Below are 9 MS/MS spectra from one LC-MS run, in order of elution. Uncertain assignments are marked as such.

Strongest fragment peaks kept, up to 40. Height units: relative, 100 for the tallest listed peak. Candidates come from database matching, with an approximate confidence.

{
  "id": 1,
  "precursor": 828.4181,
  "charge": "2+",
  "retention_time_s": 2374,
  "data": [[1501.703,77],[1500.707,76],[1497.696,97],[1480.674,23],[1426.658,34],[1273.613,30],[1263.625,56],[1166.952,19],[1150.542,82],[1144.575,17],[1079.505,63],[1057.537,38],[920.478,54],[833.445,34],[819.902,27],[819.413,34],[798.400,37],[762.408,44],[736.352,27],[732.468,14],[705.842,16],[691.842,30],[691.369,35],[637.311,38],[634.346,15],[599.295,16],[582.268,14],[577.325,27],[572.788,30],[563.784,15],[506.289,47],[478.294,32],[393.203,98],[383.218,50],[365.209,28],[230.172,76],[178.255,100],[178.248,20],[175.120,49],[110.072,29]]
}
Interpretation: [TMT6plex]-M[Dioxidation]IAGGAASHSEHAR [very likely]
Monoisotopic mass: 1654.8048 Da
Explained intensity: 68%
Neutral mass: 1654.822 Da
Peak identities: 175.120 (y(1)); 383.218 (y(3)); 599.295 (y(5)); 736.352 (y(6)); 1079.505 (y(11)); 1150.542 (y(12)); 1263.625 (y(13)); 393.203 (b(1)); 506.289 (b(2)); 577.325 (b(3)); 634.346 (b(4)); 691.369 (b(5)); 762.408 (b(6)); 833.445 (b(7)); 920.478 (b(8)); 1057.537 (b(9)); 1144.575 (b(10)); 572.788 (b(10)(2+)); 1273.613 (b(11)); 637.311 (b(11)(2+)); 705.842 (b(12)(2+)); 582.268 (y(5)-NH3); 563.784 (b(10)-H2O(2+)); 365.209 (a(1)); 478.294 (a(2)); 819.413 (prec-H2O(2+)); 819.902 (prec-NH3(2+)); 110.072 (imm H); 230.172 (whole tag)

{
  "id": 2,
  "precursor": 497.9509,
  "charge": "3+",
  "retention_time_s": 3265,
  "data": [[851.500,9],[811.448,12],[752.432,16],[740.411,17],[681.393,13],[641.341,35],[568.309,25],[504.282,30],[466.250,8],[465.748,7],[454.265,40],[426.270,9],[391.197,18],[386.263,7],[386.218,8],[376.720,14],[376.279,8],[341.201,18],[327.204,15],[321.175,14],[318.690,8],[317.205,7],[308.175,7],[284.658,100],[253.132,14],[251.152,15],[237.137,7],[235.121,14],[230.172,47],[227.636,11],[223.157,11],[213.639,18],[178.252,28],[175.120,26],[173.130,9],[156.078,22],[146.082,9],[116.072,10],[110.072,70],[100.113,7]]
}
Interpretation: [TMT6plex]-SHNLAVHLSER [near certain]
Monoisotopic mass: 1490.8157 Da
Explained intensity: 75%
Neutral mass: 1490.831 Da
Peak identities: 175.120 (y(1)); 391.197 (y(3)); 504.282 (y(4)); 641.341 (y(5)); 321.175 (y(5)(2+)); 740.411 (y(6)); 811.448 (y(7)); 317.205 (b(1)); 454.265 (b(2)); 227.636 (b(2)(2+)); 568.309 (b(3)); 284.658 (b(3)(2+)); 681.393 (b(4)); 341.201 (b(4)(2+)); 752.432 (b(5)); 376.720 (b(5)(2+)); 851.500 (b(6)); 426.270 (a(2)); 223.157 (int(HL-CO)); 237.137 (int(VH)); 251.152 (int(HL)); 308.175 (int(AVH)); 110.072 (imm H); 230.172 (whole tag)

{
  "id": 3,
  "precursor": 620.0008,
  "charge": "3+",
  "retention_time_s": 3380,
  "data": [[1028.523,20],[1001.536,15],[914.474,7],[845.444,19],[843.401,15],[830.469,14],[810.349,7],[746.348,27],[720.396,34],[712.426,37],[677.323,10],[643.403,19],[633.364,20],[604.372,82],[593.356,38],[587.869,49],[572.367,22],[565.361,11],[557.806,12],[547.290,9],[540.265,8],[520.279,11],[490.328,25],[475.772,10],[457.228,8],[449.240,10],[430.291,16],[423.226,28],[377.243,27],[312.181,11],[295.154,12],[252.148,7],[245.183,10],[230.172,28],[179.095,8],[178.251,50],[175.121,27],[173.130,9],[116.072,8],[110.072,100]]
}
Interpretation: [TMT6plex]-FINPENGHSLAHHR [near certain]
Monoisotopic mass: 1856.9597 Da
Explained intensity: 50%
Neutral mass: 1856.981 Da
Peak identities: 175.121 (y(1)); 312.181 (y(2)); 449.240 (y(3)); 520.279 (y(4)); 633.364 (y(5)); 720.396 (y(6)); 914.474 (y(8)); 1028.523 (y(9)); 377.243 (b(1)); 490.328 (b(2)); 604.372 (b(3)); 830.469 (b(5)); 1001.536 (b(7)); 295.154 (y(2)-NH3); 110.072 (imm H); 230.172 (whole tag)

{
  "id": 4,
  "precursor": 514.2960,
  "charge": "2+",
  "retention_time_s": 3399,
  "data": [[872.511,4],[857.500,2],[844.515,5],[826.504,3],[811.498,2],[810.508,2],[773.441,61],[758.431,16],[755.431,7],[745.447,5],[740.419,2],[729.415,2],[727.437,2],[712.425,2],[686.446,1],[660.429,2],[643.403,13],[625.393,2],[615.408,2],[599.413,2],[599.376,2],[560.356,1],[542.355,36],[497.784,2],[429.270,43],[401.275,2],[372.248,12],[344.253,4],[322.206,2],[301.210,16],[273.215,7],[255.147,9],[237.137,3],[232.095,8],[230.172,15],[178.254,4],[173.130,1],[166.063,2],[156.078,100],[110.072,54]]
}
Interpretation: [TMT6plex]-ALQTTQH [likely]
Neutral mass: 1026.577 Da
Peak identities: 156.078 (y(1)); 301.210 (b(1)); 542.355 (b(3)); 643.403 (b(4)); 872.511 (b(6)); 625.393 (b(4)-H2O); 273.215 (a(1)); 615.408 (a(4)); 844.515 (a(6)); 110.072 (imm H); 230.172 (whole tag)

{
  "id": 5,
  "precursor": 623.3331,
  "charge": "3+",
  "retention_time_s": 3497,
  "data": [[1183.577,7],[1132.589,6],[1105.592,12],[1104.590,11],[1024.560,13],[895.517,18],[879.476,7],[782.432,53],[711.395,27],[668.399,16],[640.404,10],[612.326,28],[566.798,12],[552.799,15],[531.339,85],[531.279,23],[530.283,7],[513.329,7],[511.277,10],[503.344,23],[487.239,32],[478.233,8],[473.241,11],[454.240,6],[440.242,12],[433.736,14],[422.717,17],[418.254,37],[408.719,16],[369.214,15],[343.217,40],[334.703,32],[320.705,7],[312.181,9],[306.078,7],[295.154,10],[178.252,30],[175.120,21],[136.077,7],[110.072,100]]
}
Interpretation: [TMT6plex]-TSLH[Oxidation]C[Carbamidomethyl]EIAVTAQHR [likely]
Neutral mass: 1866.977 Da
Peak identities: 175.120 (y(1)); 312.181 (y(2)); 440.242 (y(3)); 511.277 (y(4)); 612.326 (y(5)); 711.395 (y(6)); 782.432 (y(7)); 895.517 (y(8)); 1024.560 (y(9)); 418.254 (b(2)); 531.339 (b(3)); 422.717 (b(5)(2+)); 487.239 (b(6)(2+)); 295.154 (y(2)-NH3); 513.329 (b(3)-H2O); 478.233 (b(6)-H2O(2+)); 503.344 (a(3)); 110.072 (imm H)

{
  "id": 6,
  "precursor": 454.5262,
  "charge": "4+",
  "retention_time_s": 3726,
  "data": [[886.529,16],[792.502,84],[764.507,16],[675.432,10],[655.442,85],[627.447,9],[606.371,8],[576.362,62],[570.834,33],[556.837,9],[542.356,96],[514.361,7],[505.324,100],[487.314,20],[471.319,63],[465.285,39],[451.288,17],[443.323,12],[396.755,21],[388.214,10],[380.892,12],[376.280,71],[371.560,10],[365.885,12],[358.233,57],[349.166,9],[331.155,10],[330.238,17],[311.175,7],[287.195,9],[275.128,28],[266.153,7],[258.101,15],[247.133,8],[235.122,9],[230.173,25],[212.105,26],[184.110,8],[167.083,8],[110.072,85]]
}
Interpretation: [TMT6plex]-GAIAIHHPNVAEK[TMT6plex] [near certain]
Monoisotopic mass: 1814.0568 Da
Explained intensity: 92%
Neutral mass: 1814.076 Da
Peak identities: 376.280 (y(1)); 505.324 (y(2)); 576.362 (y(3)); 675.432 (y(4)); 886.529 (y(6)); 287.195 (b(1)); 358.233 (b(2)); 471.319 (b(3)); 542.356 (b(4)); 655.442 (b(5)); 792.502 (b(6)); 396.755 (b(6)(2+)); 465.285 (b(7)(2+)); 570.834 (b(9)(2+)); 380.892 (b(9)(3+)); 487.314 (y(2)-H2O); 330.238 (a(2)); 443.323 (a(3)); 514.361 (a(4)); 627.447 (a(5)); 764.507 (a(6)); 184.110 (int(PN-CO)); 212.105 (int(PN)); 235.122 (int(HP)); 247.133 (int(HH-CO)); 275.128 (int(HH)); 311.175 (int(PNV)); 349.166 (int(HPN)); 388.214 (int(IHH)); 110.072 (imm H); 230.173 (whole tag)

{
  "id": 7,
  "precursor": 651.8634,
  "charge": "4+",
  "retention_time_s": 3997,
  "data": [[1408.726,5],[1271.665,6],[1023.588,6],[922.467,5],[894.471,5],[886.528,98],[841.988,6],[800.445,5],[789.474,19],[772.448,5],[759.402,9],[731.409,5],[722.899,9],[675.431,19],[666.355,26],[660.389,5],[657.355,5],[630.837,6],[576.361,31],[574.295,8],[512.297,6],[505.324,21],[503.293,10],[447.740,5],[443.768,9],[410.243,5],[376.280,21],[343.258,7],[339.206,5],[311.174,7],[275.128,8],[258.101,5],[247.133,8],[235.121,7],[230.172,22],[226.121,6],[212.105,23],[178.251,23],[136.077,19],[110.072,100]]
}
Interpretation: no reliable match
Neutral mass: 2603.424 Da

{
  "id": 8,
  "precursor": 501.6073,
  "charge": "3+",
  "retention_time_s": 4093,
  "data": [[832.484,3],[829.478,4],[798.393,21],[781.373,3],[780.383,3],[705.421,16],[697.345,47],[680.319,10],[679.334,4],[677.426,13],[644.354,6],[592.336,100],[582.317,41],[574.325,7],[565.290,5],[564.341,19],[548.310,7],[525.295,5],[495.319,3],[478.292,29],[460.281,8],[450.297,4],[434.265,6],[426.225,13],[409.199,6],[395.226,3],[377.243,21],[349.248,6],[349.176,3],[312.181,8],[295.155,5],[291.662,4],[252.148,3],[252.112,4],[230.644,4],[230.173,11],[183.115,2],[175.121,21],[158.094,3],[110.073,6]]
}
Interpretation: [TMT6plex]-FTNLTN[Deamidated]GVNHR [near certain]
Monoisotopic mass: 1501.7840 Da
Explained intensity: 91%
Neutral mass: 1501.800 Da
Peak identities: 175.121 (y(1)); 312.181 (y(2)); 426.225 (y(3)); 525.295 (y(4)); 582.317 (y(5)); 291.662 (y(5)(2+)); 697.345 (y(6)); 349.176 (y(6)(2+)); 798.393 (y(7)); 377.243 (b(1)); 478.292 (b(2)); 592.336 (b(3)); 705.421 (b(4)); 158.094 (y(1)-NH3); 295.155 (y(2)-NH3); 409.199 (y(3)-NH3); 565.290 (y(5)-NH3); 680.319 (y(6)-NH3); 780.383 (y(7)-H2O); 781.373 (y(7)-NH3); 460.281 (b(2)-H2O); 574.325 (b(3)-H2O); 349.248 (a(1)); 450.297 (a(2)); 564.341 (a(3)); 677.426 (a(4)); 252.112 (int(NH)); 110.073 (imm H); 230.173 (whole tag)

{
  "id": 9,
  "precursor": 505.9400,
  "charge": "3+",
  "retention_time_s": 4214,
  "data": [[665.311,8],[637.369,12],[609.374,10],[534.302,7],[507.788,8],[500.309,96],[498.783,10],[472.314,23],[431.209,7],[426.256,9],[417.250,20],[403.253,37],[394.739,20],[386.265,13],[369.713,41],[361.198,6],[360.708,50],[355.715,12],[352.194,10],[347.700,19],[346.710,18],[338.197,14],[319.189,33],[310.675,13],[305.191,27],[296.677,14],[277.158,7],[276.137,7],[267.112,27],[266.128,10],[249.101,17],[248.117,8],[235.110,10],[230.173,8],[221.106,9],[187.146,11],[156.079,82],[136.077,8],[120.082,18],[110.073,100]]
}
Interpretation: [TMT6plex]-VGNHTIYAFQH [near certain]
Monoisotopic mass: 1514.7833 Da
Explained intensity: 75%
Neutral mass: 1514.798 Da
Peak identities: 156.079 (y(1)); 431.209 (y(3)); 665.311 (y(5)); 386.265 (b(2)); 500.309 (b(3)); 637.369 (b(4)); 319.189 (b(4)(2+)); 369.713 (b(5)(2+)); 426.256 (b(6)(2+)); 507.788 (b(7)(2+)); 266.128 (y(2)-H2O); 267.112 (y(2)-NH3); 310.675 (b(4)-NH3(2+)); 360.708 (b(5)-H2O(2+)); 361.198 (b(5)-NH3(2+)); 417.250 (b(6)-H2O(2+)); 498.783 (b(7)-H2O(2+)); 534.302 (b(8)-H2O(2+)); 472.314 (a(3)); 609.374 (a(4)); 235.110 (int(YA)); 276.137 (int(FQ)); 277.158 (int(IY)); 110.073 (imm H); 120.082 (imm F); 136.077 (imm Y); 230.173 (whole tag)

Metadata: Sampled organism(s): Desulfitobacterium hafniense DCB-2. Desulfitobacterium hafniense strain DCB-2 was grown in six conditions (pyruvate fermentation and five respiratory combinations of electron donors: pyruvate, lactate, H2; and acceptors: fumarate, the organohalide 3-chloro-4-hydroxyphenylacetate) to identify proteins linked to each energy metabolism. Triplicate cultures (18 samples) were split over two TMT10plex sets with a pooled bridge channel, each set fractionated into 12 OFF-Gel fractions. Experimental condition: strain: DCB-2; material: cells; extract: OFF-Gel peptide fraction; fraction: 10. Digestion was done with trypsin. The fragmentation method was HCD, and the measurements were made on Orbitrap Fusion Lumos.